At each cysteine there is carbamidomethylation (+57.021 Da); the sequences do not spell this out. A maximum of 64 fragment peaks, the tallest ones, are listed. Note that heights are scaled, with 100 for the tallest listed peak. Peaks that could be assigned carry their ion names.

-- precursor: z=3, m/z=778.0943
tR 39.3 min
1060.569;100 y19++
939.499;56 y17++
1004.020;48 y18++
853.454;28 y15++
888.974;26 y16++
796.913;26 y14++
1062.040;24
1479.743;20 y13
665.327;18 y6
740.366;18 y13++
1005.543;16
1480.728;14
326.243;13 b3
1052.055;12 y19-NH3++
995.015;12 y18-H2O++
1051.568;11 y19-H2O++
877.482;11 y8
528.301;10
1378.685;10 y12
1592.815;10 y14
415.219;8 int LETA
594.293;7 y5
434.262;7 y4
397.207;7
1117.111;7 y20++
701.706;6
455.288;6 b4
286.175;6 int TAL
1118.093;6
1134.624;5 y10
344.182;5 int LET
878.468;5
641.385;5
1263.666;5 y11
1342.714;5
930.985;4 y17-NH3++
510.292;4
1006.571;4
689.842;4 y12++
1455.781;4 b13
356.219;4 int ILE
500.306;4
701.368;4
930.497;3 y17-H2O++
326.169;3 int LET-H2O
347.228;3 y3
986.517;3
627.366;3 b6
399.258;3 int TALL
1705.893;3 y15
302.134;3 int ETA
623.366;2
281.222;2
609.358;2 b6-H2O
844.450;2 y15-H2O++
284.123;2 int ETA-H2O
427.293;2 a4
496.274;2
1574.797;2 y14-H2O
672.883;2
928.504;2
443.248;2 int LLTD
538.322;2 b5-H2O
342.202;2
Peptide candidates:
  VILETALLTDEEKVIACSLSK [0.99]
Elemental formula: C102H178N24O35S
Calculated monoisotopic mass: 2331.2607 Da
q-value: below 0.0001
Residues the ladder does not order: E12-K13, V14-I15, L19-K21

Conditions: The sample comes from Myxococcus xanthus. The proteins were cleaved with trypsin. Recorded with HCD fragmentation (instrument: Orbitrap Exploris 480).